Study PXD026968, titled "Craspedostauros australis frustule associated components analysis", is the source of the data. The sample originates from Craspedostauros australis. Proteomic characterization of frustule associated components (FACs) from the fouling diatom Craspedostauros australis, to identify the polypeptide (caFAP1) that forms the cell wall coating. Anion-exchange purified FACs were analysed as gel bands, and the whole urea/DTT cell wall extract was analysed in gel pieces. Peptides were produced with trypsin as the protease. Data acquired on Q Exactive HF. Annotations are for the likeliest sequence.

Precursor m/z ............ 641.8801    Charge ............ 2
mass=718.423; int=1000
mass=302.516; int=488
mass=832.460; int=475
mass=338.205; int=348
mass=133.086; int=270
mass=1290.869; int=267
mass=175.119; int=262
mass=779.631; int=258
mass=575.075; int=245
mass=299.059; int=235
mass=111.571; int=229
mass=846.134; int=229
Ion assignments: 718.423 y6 | 832.460 y7 | 338.205 b3 | 175.119 y1
Candidate peptides: {"[Gln->pyro-Glu]-QLILNPVSLFR": 0.90}
Modifications: cyclisation to pyroglutamate on the N-terminus; Elemental formula: C61H99N15O15; Error: +0.9 ppm; Matched intensity: 48%; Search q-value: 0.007; From protein: Uncharacterized protein (CAUS1442_LOCUS3011, A0A7R9WRP0); Position in protein: 57-67; Precursor neutral mass: 1281.746 Da; Order taken from the database: Q1-I3, P6-F10